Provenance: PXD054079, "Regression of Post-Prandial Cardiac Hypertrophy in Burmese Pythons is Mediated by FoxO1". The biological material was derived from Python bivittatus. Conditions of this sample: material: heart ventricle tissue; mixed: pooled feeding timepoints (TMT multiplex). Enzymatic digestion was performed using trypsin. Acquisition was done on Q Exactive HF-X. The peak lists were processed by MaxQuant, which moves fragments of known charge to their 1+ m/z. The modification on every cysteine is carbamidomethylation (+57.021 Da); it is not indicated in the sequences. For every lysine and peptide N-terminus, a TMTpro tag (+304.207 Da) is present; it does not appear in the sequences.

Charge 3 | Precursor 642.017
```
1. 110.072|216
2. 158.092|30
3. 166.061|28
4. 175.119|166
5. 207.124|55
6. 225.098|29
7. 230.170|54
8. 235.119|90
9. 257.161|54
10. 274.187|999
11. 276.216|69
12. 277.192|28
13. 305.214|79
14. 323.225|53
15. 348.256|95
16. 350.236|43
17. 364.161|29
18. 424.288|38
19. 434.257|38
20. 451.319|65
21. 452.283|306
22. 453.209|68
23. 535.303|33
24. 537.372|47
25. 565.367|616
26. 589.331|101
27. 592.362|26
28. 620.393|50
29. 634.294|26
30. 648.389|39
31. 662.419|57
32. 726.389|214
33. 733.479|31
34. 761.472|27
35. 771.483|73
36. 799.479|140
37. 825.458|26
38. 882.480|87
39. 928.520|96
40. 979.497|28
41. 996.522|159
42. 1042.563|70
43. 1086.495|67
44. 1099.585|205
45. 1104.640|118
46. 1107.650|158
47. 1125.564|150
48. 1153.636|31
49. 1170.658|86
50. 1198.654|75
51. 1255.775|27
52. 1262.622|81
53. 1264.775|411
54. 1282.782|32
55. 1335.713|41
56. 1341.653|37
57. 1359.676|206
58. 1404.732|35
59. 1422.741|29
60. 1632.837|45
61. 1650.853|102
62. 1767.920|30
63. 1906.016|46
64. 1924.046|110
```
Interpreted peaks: y2+ (274.187) | b2+ (565.367) | b1+ (452.283) | immonium H (110.072) | y6+ (726.389) | y12+ (1359.676) | b7+ (1099.585) | y1+ (175.119) | y9+ (996.522) | y10+ (1125.564) | b4+ (799.479) | parent+ (1924.046) | b12+ (1650.853) | y5+ (589.331) | b5+ (928.520) | internal-PH (235.119) | y8+ (882.480) | a8+ (1170.658) | y11+ (1262.622) | intact tag (305.214) | b8+ (1198.654) | a4+ (771.483) | b6+ (1042.563) | internal-HSID (453.209) | b3+ (662.419) | internal-PH-CO (207.124) | y2-NH3+ (257.161) | a2+ (537.372) | b12-H2O+ (1632.837) | b9+ (1335.713) | a1+ (424.288) | b10-H2O+ (1404.732) | y1-NH3+ (158.092) | internal-PHE (364.161) | b10+ (1422.741) | internal-HS (225.098) | y9-NH3+ (979.497) | internal-PHENGV (634.294) | y7+ (825.458)
Top hit: FIPHENGVHSIDVR
Assignment confidence: 0.99
Runners-up: none found
PTMs: only the fixed ones; Chemical formula: C80[13C]7H135N23[15N]2O24; Theoretical neutral mass: 1923.0287 Da; Intensity explained: 76%; Cleavages seen: 12 of 13; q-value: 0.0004; Measured neutral mass: 1923.029 Da